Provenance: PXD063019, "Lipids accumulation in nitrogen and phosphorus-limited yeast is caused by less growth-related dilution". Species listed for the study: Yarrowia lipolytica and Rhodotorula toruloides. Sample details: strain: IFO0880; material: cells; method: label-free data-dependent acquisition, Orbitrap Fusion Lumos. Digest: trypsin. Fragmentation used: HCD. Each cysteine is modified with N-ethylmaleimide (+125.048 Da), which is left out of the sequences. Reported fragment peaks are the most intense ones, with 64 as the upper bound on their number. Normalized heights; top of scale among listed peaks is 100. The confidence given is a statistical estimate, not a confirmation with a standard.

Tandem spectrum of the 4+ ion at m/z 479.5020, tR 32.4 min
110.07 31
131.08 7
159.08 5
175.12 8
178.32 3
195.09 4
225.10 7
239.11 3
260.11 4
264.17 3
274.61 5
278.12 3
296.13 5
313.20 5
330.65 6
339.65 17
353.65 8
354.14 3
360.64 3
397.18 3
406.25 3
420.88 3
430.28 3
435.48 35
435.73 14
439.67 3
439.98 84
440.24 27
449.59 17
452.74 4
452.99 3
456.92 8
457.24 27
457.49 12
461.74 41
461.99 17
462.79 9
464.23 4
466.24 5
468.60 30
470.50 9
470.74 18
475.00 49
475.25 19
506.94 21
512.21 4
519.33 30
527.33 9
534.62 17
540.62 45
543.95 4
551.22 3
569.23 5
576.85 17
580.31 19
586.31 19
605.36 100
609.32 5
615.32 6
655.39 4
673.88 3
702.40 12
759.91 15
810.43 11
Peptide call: ASHTN[Deamidated]GHGDLLRQPGVVR
Match probability: 0.99
Modifications: deamidation on N5
Elemental formula: C80H131N29O26
Calculated mass: 1913.9820 Da
Error: -1.6 ppm
Explained intensity: 76%
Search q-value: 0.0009
Protein match: histone deacetylase (FGENESH: predicted gene_8.468, A0A0K3CJC1)
Protein's organism: Rhodotorula toruloides
Fragment annotation: 110.07 immonium H | 131.08 a2+ | 159.08 b2+ | 175.12 y1+ | 195.09 int(GH) | 225.10 int(SH) | 239.11 int(HT) | 264.17 y5++ | 278.12 b3-H2O+ | 296.13 b3+ | 353.65 b7++ | 354.14 int(HTN[Deamidated]) | 397.18 b4+ | 406.25 y7++ | 420.88 b12+++ | 430.28 y4+ | 439.67 b9++ | 439.98 y16++++ | 440.24 y16++++ M+1 | 449.59 y12+++ | 461.74 y17++++ | 461.99 y17++++ M+1 | 462.79 y8++ | 468.60 y13+++ | 475.00 p-H2O++++ | 475.25 p-NH3++++ | 506.94 y14+++ | 512.21 b5+ | 519.33 y9++ | 527.33 y5+ | 540.62 y15+++ | 551.22 b6-H2O+ | 569.23 b6+ | 576.85 y10++ | 586.31 y16+++ | 605.36 y11++ | 615.32 y17+++ | 655.39 y6+ | 673.88 y12++ | 702.40 y13++ | 759.91 y14++ | 810.43 y15++